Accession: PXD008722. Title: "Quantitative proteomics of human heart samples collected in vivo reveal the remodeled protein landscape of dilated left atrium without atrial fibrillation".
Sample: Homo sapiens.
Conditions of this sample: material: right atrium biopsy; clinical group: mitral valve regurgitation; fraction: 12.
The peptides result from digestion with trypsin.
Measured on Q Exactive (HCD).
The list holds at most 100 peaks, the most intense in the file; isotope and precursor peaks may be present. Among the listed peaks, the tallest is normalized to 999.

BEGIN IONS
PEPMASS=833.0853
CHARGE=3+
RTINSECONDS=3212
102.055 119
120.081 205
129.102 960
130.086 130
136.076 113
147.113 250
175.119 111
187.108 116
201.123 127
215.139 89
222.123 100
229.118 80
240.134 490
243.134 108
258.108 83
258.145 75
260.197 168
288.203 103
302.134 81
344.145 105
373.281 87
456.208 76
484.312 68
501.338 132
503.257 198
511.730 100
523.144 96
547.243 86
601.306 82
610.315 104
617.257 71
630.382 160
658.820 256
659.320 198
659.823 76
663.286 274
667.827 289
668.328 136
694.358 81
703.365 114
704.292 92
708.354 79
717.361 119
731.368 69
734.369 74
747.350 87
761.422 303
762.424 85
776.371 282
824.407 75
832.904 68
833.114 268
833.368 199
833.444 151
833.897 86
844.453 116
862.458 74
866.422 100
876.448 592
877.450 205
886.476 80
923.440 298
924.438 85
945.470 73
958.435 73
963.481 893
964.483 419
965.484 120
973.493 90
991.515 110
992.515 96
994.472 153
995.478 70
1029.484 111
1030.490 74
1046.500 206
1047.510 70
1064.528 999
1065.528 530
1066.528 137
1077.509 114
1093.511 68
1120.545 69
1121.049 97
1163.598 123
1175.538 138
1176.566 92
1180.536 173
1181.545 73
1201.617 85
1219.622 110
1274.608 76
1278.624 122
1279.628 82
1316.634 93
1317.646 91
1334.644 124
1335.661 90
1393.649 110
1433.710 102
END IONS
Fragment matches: 147.113 = y1; 260.197 = y2; 373.281 = y3; 501.338 = y4; 630.382 = y5; 761.422 = y6; 876.448 = y7; 963.481 = y8; 1064.528 = y9; 1163.598 = y10; 1278.624 = y11; 1393.649 = y12; 1120.545 = y19^2+; 258.145 = b2; 862.458 = b7; 991.515 = b8; 1219.622 = b10; 610.315 = b10^2+; 1334.644 = b11; 667.827 = b11^2+; 1433.710 = b12; 717.361 = b12^2+; 129.102 = y1-18; 130.086 = y1-17; 484.312 = y4-17; 945.470 = y8-18; 866.422 = y15-17^2+; 240.134 = b2-18; 456.208 = b4-18; 731.368 = b6-18; 844.453 = b7-18; 973.493 = b8-18; 1201.617 = b10-18; 601.306 = b10-18^2+; 1316.634 = b11-18; 658.820 = b11-18^2+; 708.354 = b12-18^2+; 102.055 = a1; 201.123 = int VT; 215.139 = int LE-28; 229.118 = int LD; 243.134 = int LE; 258.108 = int EQ; 344.145 = int LDD; 120.081 = imm F; 659.320 = b11-18^2+ isotope; 659.823 = b11-18^2+ 2nd isotope; 668.328 = b11^2+ isotope; 762.424 = y6 isotope; 877.450 = y7 isotope; 964.483 = y8 isotope; 965.484 = y8 2nd isotope; 992.515 = b8 isotope; 1065.528 = y9 isotope; 1066.528 = y9 2nd isotope; 1121.049 = y19^2+ isotope; 1279.628 = y11 isotope; 1317.646 = b11-18 isotope
Matches:
  EKSEFKLELDDVTSN[+0.9840]MEQIIK, probability 99%
Modified residues: deamidation on N15; Formula: C108H177N25O40S; Theoretical neutral mass: 2496.2305 Da; Precursor mass error: +1.4 ppm; Explained intensity: 69%; Cleavages seen: 15 of 20; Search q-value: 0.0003; Observed mass: 2496.234 Da; Order not shown by the fragments: E1-K2, S3-L7